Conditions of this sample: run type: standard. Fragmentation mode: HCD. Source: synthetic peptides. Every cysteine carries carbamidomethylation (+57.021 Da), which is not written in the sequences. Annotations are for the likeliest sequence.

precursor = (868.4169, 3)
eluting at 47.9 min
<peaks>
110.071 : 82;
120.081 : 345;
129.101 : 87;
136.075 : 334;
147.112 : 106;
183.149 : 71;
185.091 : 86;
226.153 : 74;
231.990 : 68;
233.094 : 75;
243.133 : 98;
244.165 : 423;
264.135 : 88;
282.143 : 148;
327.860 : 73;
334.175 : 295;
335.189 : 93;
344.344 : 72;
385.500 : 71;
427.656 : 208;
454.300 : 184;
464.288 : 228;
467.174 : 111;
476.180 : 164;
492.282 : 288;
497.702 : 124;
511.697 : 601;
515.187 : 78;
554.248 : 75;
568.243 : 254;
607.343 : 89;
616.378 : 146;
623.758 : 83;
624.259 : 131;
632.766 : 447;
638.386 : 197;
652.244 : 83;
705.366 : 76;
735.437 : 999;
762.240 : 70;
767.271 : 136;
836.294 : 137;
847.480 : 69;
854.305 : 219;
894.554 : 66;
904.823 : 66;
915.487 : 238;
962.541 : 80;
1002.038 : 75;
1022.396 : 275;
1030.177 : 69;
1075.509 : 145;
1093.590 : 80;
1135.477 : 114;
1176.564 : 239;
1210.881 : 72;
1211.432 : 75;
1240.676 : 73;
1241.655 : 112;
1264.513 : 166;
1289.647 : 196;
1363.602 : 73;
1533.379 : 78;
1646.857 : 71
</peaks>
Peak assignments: 147.11 y_1 | 244.17 y_2 | 454.30 y_4 | 638.39 y_6 | 735.44 y_7 | 1093.59 y_10 | 515.19 b_4 | 652.24 b_5 | 767.27 b_6 | 854.31 b_7 | 427.66 b_7^2 | 476.18 b_8^2 | 1022.40 b_9 | 511.70 b_9^2 | 1135.48 b_10 | 568.24 b_10^2 | 1264.51 b_11 | 632.77 b_11^2 | 1363.60 b_12 | 129.10 y_1-H2O | 226.15 y_2-H2O | 836.29 b_7-H2O | 467.17 b_8-H2O^2 | 623.76 b_11-H2O^2 | 185.09 SP internal | 243.13 LE internal | 264.14 PPS-H2O internal | 282.14 PPS internal | 492.28 PPSPL internal | 110.07 imm. H | 120.08 imm. F
Leading candidate: DFDHHDSPALEVFTEQPPSPLPK [99%]
Modifications: none
Calculated mass: 2602.2340 Da
Precursor error: -2.0 ppm
Neutral mass: 2602.229 Da
Order not shown by the fragments: D1-H4, T14-Q16, P18-S19, P20-L21